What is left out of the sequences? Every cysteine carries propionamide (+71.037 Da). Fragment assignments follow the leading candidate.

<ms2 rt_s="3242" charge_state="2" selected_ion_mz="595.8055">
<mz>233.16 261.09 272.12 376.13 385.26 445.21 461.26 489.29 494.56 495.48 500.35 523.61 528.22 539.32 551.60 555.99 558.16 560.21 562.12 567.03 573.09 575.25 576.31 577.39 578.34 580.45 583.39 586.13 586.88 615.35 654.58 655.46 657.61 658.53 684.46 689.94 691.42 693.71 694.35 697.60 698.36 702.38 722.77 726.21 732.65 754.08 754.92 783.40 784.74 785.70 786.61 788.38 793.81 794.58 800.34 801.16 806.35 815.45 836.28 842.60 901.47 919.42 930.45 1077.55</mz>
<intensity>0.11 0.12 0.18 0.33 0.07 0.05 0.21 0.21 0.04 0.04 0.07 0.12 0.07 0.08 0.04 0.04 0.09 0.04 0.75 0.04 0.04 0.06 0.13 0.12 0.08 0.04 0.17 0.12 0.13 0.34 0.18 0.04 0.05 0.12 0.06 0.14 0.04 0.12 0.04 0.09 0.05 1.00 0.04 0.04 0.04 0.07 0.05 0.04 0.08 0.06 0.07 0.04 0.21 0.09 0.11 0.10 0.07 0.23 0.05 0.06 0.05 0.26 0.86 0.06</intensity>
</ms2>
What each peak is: 272.12 [y2 +PR], 385.26 [y3 +I], 500.35 [y4 +D], 615.35 [y5 +N[+0.9840]], 702.38 [y6 +S], 815.45 [y7 +I], 930.45 [y8 +D], 1077.55 [y9 +F], 539.32 [y9(2+)], 261.09 [b2 +IF], 376.13 [b3 +D], 489.29 [b4 +I], 576.31 [b5 +S], 691.42 [b6 +N[+0.9840]], 806.35 [b7 +D], 919.42 [b8 +I], 788.38 [b7-18], 901.47 [b8-18], 233.16 [a2], 461.26 [a4], 586.88 [prec-18(2+)]
Proposed peptide: IFDISN[+0.9840]DIPR - very high, 99%
Modified residues: deamidation on N6
Chemical formula: C53H83N13O18
Calculated mass: 1189.5979 Da
Cleavages seen: 8 of 9
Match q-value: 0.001
Measured neutral mass: 1189.596 Da

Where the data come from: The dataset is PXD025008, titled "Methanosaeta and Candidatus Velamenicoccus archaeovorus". Conditions of this sample: run type: fraction series; organism: Methanosaeta and Candidatus Velamenicoccus archaeovorus (enrichment culture); material: cells; medium: methanogenic medium with limonene as carbon source; fraction: gel slice 10. Digestion protease: trypsin. Data were collected with CID fragmentation on LTQ Orbitrap Velos. Fragment masses are of low resolution, good to about 0.5 m/z.